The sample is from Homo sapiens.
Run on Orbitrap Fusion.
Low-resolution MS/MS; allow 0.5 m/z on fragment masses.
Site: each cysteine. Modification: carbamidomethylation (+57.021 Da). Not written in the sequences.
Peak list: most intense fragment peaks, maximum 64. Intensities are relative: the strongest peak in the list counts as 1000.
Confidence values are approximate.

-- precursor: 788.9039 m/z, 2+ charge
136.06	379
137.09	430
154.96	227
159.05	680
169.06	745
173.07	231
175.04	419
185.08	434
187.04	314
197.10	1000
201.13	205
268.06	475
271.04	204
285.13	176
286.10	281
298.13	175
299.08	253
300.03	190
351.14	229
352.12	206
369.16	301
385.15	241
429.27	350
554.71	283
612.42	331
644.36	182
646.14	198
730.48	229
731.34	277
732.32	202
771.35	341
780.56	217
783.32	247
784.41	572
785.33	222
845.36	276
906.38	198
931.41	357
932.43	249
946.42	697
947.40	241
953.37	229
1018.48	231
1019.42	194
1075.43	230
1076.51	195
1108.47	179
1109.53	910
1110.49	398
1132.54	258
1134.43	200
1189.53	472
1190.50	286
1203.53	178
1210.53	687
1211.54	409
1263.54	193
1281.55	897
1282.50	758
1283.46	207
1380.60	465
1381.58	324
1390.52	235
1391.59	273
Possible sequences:
#1 VPVATYTNSSQPFR(+10.01) (0.99)
Modified residues: a heavy SILAC label on R14 | Molecular formula: C64[13C]6H107N15[15N]4O22 | Calculated monoisotopic mass: 1575.7921 Da | Precursor error: +0.7 ppm | Intensity explained: 47% | Cleavages seen: 10 of 13 | Protein: DNA polymerase delta subunit 2 (POLD2, P49005) | Location: 27-40 | Species: Homo sapiens
Interpreted peaks: 185.08 = y1; 429.27 = y3; 644.36 = y5; 731.34 = y6; 845.36 = y7; 946.42 = y8; 1109.53 = y9; 1210.53 = y10; 1281.55 = y11; 1380.60 = y12; 197.10 = b2; 1263.54 = y11-H2O; 730.48 = y13-H2O(2+); 169.06 = a2; 268.06 = a3; 136.06 = immonium Y; 947.40 = y8 iso1; 1110.49 = y9 iso1; 1211.54 = y10 iso1; 1282.50 = y11 iso1; 1381.58 = y12 iso1